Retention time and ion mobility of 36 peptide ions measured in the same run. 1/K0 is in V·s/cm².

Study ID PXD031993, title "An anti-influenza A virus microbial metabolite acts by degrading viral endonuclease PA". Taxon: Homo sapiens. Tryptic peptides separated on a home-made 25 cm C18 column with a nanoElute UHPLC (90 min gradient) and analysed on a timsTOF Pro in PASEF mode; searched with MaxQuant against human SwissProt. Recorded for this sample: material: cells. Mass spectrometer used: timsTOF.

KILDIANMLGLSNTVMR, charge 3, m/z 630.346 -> 1/K0 0.859, RT 80.6 min
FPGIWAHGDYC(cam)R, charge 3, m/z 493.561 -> 1/K0 0.782, RT 41.8 min
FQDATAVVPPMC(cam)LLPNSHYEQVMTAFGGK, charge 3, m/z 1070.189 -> 1/K0 1.093, RT 80.1 min
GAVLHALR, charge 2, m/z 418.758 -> 1/K0 0.814, RT 14.7 min
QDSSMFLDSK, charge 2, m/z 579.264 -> 1/K0 0.891, RT 30.0 min
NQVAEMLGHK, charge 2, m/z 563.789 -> 1/K0 0.891, RT 20.6 min
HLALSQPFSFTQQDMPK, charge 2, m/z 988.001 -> 1/K0 1.208, RT 56.7 min
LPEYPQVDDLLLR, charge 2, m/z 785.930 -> 1/K0 1.058, RT 73.3 min
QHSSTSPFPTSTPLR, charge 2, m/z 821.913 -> 1/K0 1.064, RT 30.8 min
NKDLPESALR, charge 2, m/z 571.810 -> 1/K0 0.899, RT 15.4 min
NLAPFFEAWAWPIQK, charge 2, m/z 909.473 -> 1/K0 1.107, RT 89.2 min
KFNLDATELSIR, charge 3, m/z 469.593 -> 1/K0 0.792, RT 47.8 min
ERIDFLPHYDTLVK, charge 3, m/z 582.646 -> 1/K0 0.919, RT 52.7 min
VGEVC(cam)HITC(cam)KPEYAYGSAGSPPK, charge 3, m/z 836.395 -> 1/K0 1.089, RT 24.7 min
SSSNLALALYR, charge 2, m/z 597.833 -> 1/K0 0.918, RT 47.2 min
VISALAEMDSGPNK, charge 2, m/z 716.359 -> 1/K0 0.991, RT 40.7 min
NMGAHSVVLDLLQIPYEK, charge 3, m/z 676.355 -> 1/K0 0.889, RT 78.4 min
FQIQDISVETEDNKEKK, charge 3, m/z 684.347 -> 1/K0 0.935, RT 34.5 min
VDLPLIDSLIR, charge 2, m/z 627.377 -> 1/K0 0.931, RT 84.8 min
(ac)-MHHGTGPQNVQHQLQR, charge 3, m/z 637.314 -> 1/K0 0.870, RT 11.1 min
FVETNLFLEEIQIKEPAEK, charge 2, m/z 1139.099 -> 1/K0 1.300, RT 72.1 min
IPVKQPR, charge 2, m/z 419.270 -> 1/K0 0.811, RT 11.3 min
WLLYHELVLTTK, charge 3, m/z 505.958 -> 1/K0 0.776, RT 63.3 min
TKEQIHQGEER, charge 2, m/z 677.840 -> 1/K0 0.967, RT 6.2 min
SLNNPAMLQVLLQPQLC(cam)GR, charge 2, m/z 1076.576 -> 1/K0 1.238, RT 80.4 min
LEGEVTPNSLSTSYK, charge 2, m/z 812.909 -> 1/K0 1.072, RT 34.7 min
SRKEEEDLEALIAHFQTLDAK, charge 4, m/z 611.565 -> 1/K0 0.892, RT 71.1 min
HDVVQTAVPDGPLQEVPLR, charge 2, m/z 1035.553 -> 1/K0 1.201, RT 54.7 min
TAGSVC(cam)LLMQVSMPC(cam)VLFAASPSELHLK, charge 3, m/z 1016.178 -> 1/K0 1.185, RT 86.8 min
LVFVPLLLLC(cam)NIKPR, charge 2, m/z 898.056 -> 1/K0 1.247, RT 89.4 min
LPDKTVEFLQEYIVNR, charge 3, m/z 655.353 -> 1/K0 0.861, RT 70.5 min
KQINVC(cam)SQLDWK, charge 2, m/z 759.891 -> 1/K0 1.033, RT 34.6 min
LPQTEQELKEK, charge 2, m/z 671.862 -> 1/K0 1.000, RT 12.0 min
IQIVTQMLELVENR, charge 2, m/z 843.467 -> 1/K0 1.087, RT 86.8 min
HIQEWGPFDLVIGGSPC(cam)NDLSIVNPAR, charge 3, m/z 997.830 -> 1/K0 1.023, RT 83.1 min
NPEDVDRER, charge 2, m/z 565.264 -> 1/K0 0.891, RT 7.0 min